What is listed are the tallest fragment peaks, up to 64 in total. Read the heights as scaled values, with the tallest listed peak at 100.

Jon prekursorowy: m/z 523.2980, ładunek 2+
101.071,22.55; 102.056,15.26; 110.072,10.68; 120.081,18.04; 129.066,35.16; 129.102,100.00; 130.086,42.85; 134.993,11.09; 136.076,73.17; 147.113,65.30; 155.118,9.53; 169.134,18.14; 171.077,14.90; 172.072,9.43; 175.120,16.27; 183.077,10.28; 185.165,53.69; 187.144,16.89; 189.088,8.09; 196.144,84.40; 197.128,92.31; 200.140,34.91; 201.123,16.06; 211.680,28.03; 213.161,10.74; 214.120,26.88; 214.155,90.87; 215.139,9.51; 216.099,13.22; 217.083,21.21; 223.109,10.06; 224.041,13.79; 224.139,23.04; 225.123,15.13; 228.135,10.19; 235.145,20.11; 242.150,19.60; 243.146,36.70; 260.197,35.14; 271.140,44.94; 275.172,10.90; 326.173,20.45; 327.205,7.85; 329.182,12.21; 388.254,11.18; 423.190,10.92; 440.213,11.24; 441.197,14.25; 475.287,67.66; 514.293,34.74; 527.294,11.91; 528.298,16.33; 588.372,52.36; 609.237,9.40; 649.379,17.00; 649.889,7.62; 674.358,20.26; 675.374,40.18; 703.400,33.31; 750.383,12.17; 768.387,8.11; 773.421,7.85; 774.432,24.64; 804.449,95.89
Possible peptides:
#1 QITDISQLK (very high, 99%)
Modifications: none | Calculated mass: 1044.5815 Da | Mass error: -0.1 ppm | Bonds covered: 7 of 8 | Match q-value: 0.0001 | Protein's organism: Bacillus subtilis | Neutral mass: 1044.581 Da
Fragment ions: y1 = 147.11, y2 = 260.20, y3 = 388.25, y4 = 475.29, y5 = 588.37, y6 = 703.40, y7 = 804.45, b2 = 242.15, y1-H2O = 129.10, y1-NH3 = 130.09, b2-H2O = 224.14, b2-NH3 = 225.12, b3-NH3 = 326.17, b4-H2O = 440.21, b4-NH3 = 441.20, b7-H2O = 768.39, a1 = 101.07, a2 = 214.16, parent-H2O++ = 514.29, int ISQ = 329.18

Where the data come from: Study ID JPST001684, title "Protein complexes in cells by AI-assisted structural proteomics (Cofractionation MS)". Sample from Bacillus subtilis subsp. subtilis str. 168. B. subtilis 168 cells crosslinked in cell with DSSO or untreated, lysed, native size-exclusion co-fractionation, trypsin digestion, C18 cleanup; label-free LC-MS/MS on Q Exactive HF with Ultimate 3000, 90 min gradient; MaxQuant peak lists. Conditions of this sample: strain: 168. Protease: trypsin.